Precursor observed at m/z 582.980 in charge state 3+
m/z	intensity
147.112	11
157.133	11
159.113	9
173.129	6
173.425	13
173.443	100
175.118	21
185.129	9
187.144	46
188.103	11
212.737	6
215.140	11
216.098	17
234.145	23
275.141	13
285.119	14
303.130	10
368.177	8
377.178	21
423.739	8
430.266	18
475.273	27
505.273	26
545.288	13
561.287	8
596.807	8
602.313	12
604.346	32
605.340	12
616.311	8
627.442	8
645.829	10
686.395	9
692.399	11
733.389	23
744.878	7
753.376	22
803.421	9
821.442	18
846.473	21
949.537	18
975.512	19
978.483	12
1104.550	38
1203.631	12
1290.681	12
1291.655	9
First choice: IKNTSVEELEVKSDR
ID confidence: near certain
Not ruled out: none found
Elemental formula: C73H127N21O28
Share of listed intensity explained: 38%
Backbone bonds with an ion: 12 of 14
Observed mass: 1745.918 Da
Fragment assignments: 175.12 -> y1, 377.18 -> y3, 505.27 -> y4, 604.35 -> y5, 733.39 -> y6, 846.47 -> y7, 423.74 -> y7++, 975.51 -> y8, 1104.55 -> y9, 1203.63 -> y10, 602.31 -> y10++, 645.83 -> y11++, 753.38 -> y13++, 545.29 -> y14+++, 285.12 -> internal NTS-H2O, 303.13 -> internal NTS
Probably mixed in: TIKEVYPVSK (2+, m/z 582.34): 147.11 -> y1, 215.14 -> b2, 234.15 -> y2, 430.27 -> y4, 692.40 -> y6, 821.44 -> y7, 949.54 -> y8

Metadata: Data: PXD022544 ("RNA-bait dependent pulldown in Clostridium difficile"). Material from Clostridioides difficile 630 was analysed. Protease for the digest: trypsin. MS2 spectra: HCD, acquired on Orbitrap Fusion.